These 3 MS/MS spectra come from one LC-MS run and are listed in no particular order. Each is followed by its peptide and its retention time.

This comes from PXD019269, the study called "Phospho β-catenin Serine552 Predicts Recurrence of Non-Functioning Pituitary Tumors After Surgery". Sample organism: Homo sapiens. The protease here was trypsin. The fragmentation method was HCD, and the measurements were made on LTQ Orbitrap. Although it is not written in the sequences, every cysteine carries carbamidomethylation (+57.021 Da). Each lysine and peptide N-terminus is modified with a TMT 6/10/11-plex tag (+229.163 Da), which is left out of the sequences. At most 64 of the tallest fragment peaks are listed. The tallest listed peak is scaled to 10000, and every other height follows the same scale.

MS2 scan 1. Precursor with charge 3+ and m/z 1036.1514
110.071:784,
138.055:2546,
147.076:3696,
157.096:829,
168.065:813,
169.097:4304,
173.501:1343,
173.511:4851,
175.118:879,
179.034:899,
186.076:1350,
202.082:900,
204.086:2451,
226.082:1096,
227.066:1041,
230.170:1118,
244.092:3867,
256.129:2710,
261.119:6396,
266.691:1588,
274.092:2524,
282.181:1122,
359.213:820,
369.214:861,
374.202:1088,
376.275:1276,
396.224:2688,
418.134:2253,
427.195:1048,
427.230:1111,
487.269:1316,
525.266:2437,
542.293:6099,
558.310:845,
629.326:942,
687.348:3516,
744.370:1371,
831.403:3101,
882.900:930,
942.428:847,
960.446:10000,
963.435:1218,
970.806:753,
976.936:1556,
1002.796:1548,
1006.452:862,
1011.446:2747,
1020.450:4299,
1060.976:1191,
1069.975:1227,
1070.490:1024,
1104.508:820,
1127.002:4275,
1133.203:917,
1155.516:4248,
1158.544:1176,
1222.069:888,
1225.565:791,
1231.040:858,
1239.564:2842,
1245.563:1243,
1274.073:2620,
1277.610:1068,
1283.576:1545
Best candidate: EQAEGSEPTSGTEGPEHSVNGPASPALNQ
P(correct): 0.99
Matched peaks: Imm-H at 110.07, y1 at 147.08, internal PA at 169.10, whole tag at 230.17, y2-17 at 244.09, internal PAS at 256.13, y2 at 261.12, internal PAL at 282.18, b1 at 359.21, internal SPAL at 369.21, y3 at 374.20, internal PALN at 396.22, y4-18 at 427.23, b2 at 487.27, y5-17 at 525.27, y5 at 542.29, b3 at 558.31, y6 at 629.33, b4 at 687.35, b5 at 744.37, b6 at 831.40, b7-18 at 942.43, b7 at 960.45, b17^2 at 976.94, b18-18^2 at 1011.45, b18^2 at 1020.45, b19-18^2 at 1060.98, b19^2 at 1069.98, b20^2 at 1127.00, b21^2 at 1155.52, b9 at 1158.54, b23-17^2 at 1231.04, b23^2 at 1239.56, b10 at 1245.56, b24-18^2 at 1274.07
Elution time: 28.8 minutes

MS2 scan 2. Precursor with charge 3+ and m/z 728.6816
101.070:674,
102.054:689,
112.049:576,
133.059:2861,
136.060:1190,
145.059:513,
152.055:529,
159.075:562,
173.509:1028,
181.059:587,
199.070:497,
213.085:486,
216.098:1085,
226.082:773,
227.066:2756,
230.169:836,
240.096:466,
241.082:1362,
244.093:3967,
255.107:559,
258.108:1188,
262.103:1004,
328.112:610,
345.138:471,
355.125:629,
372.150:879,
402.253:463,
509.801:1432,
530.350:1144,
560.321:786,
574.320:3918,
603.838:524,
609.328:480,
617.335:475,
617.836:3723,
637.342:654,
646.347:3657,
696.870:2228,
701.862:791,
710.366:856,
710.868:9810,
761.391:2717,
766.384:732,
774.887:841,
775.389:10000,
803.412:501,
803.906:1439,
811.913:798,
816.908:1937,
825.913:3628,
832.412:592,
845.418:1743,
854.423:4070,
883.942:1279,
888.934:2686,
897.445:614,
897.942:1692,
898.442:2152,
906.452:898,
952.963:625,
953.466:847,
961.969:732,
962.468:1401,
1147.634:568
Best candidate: EKSSQESGEETGSQEN
P(correct): 0.99
Matched peaks: Imm-Q at 101.07, Imm-E at 102.05, y1 at 133.06, internal SG at 145.06, internal TG at 159.08, internal SQ at 216.10, whole tag at 230.17, internal QE-18 at 240.10, y2-18 at 244.09, internal QE at 258.11, y2 at 262.10, internal SQE at 345.14, y3-18 at 372.15, b3^2 at 402.25, b5^2 at 509.80, b6^2 at 574.32, b7-17^2 at 609.33, b7^2 at 617.84, b8-18^2 at 637.34, b8^2 at 646.35, b9-18^2 at 701.86, b9^2 at 710.87, b10-18^2 at 766.38, b10^2 at 775.39, b11-18^2 at 816.91, b11^2 at 825.91, b12-18^2 at 845.42, b12^2 at 854.42, b13-18^2 at 888.93, b13^2 at 897.94, b13^2 M+1 at 898.44, b14-18^2 at 952.96, b14-18^2 M+1 at 953.47, b14^2 at 961.97, b14^2 M+1 at 962.47, b6 at 1147.63
Elution time: 12.1 minutes

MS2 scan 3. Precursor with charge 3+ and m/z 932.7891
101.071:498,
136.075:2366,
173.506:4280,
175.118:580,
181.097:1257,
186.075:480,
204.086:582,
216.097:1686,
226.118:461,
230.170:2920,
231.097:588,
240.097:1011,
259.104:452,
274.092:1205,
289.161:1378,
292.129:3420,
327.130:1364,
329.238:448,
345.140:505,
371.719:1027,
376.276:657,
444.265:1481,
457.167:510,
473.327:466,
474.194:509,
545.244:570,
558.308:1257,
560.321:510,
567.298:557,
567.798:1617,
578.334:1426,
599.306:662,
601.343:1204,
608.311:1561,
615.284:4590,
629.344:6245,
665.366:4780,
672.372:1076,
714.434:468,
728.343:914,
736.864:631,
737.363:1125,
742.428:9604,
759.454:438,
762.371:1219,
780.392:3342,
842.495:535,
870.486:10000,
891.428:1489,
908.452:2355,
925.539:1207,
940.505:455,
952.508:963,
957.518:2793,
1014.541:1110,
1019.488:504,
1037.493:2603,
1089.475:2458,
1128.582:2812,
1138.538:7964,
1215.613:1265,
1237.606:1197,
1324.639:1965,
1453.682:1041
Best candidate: VDNALQSGNSQESVTEQDSKDS
P(correct): 0.99
Matched peaks: Imm-Q at 101.07, internal QS at 216.10, whole tag at 230.17, internal TE at 231.10, internal SGN at 259.10, internal SQE-18 at 327.13, b1 at 329.24, internal SQE at 345.14, b2 at 444.27, b3 at 558.31, y3-18 at 560.32, y3 at 578.33, b4 at 629.34, y4 at 665.37, a5 at 714.43, b5 at 742.43, y5 at 780.39, a6 at 842.50, b6 at 870.49, y6-17 at 891.43, y6 at 908.45, b7 at 957.52, b8 at 1014.54, y7-18 at 1019.49, y7 at 1037.49, b9 at 1128.58, y8 at 1138.54, b10 at 1215.61, y9 at 1237.61, y10 at 1324.64, y11 at 1453.68
Elution time: 31.4 minutes